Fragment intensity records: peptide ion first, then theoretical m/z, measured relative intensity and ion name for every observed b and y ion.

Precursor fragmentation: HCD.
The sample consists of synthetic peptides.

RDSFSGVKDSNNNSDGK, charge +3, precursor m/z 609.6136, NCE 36
[
1078.476: 10 <y10>
992.480: 7 <b9>
950.381: 41 <y9>
877.453: 12 <b8>
835.354: 23 <y8>
812.353: 8 <b15++>
754.840: 2 <b14++>
749.358: 79 <b7>
748.322: 9 <y7>
711.324: 5 <b13++>
654.302: 10 <b12++>
650.289: 100 <b6>
634.279: 15 <y6>
597.281: 5 <b11++>
593.268: 14 <b5>
589.276: 3 <y11++>
540.259: 10 <b10++>
539.742: 12 <y10++>
520.236: 12 <y5>
506.236: 17 <b4>
496.743: 23 <b9++>
406.193: 16 <y4>
359.167: 9 <b3>
319.161: 17 <y3>
272.135: 8 <b2>
204.134: 66 <y2>
147.113: 15 <y1>
]

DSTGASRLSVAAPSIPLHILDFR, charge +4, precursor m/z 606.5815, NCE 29
[
1307.747: 5 <y11>
1210.694: 3 <y10>
1116.564: 10 <b12>
1045.527: 12 <b11>
1010.578: 90 <y8>
974.490: 15 <b10>
913.525: 9 <y7>
875.422: 13 <b9>
818.464: 3 <y15++>
800.441: 18 <y6>
788.390: 5 <b8>
741.087: 16 <y21+++>
725.414: 12 <y13++>
707.404: 39 <y20+++>
689.896: 17 <y12++>
688.397: 10 <y19+++>
675.306: 3 <b7>
664.718: 3 <y18+++>
663.382: 16 <y5>
654.377: 99 <y11++>
605.851: 9 <y10++>
562.335: 11 <y9++>
550.298: 20 <y4>
523.267: 6 <b11++>
505.793: 63 <y8++>
487.749: 5 <b10++>
438.215: 6 <b9++>
436.587: 51 <y11+++>
400.724: 18 <y6++>
394.698: 2 <b8++>
322.187: 100 <y2>
203.066: 17 <b2>
175.119: 6 <y1>
]

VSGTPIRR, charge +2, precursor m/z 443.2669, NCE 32
[
786.458: 33 <y7>
711.415: 21 <b7>
699.426: 21 <y6>
541.357: 49 <y4>
393.733: 78 <y7++>
350.217: 25 <y6++>
345.177: 14 <b4>
321.706: 6 <y5++>
271.182: 33 <y4++>
244.129: 5 <b3>
187.108: 38 <b2>
175.119: 100 <y1>
]

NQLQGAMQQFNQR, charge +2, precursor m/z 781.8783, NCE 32
[
1320.648: 30 <y11>
1207.564: 51 <y10>
1079.505: 82 <y9>
1022.484: 16 <y8>
951.447: 30 <y7>
820.406: 23 <y6>
743.350: 1 <b7>
692.347: 17 <y5>
660.828: 1 <y11++>
612.310: 3 <b6>
604.285: 2 <y10++>
564.289: 17 <y4>
541.273: 2 <b5>
484.251: 4 <b4>
417.220: 14 <y3>
356.193: 41 <b3>
303.178: 7 <y2>
243.109: 100 <b2>
175.119: 9 <y1>
]

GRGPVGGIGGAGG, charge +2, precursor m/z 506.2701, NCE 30
[
879.480: 67 <b11>
808.442: 100 <b10>
798.410: 5 <y11>
751.421: 51 <b9>
694.399: 79 <b8>
581.315: 30 <b7>
545.268: 14 <y8>
524.294: 17 <b6>
488.246: 8 <y7>
468.754: 13 <b12++>
467.272: 43 <b5>
440.243: 33 <b11++>
404.725: 41 <b10++>
376.214: 14 <b9++>
347.703: 6 <b8++>
318.141: 51 <y5>
261.119: 34 <y4>
214.130: 6 <b2>
204.098: 32 <y3>
133.061: 83 <y2>
]

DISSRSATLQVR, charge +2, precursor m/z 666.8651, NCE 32
[
1158.611: 4 <b11>
1059.543: 8 <b10>
931.484: 6 <b9>
818.400: 4 <b8>
774.447: 14 <y7>
717.353: 2 <b7>
687.415: 6 <y6>
616.378: 5 <y5>
609.352: 100 <y11++>
559.283: 4 <b5>
552.810: 6 <y10++>
530.275: 1 <b10++>
515.330: 3 <y4>
509.294: 3 <y9++>
402.246: 3 <y3>
316.150: 2 <b3>
274.187: 2 <y2>
229.118: 8 <b2>
175.119: 21 <y1>
]

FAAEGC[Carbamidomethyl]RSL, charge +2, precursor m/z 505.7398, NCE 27
[
863.404: 27 <y8>
792.367: 100 <y7>
721.330: 36 <y6>
592.287: 46 <y5>
535.266: 6 <y4>
432.206: 3 <y8++>
419.193: 5 <b4>
396.687: 11 <y7++>
375.235: 3 <y3>
361.169: 2 <y6++>
290.150: 15 <b3>
219.134: 2 <y2>
219.113: 51 <b2>
132.102: 2 <y1>
]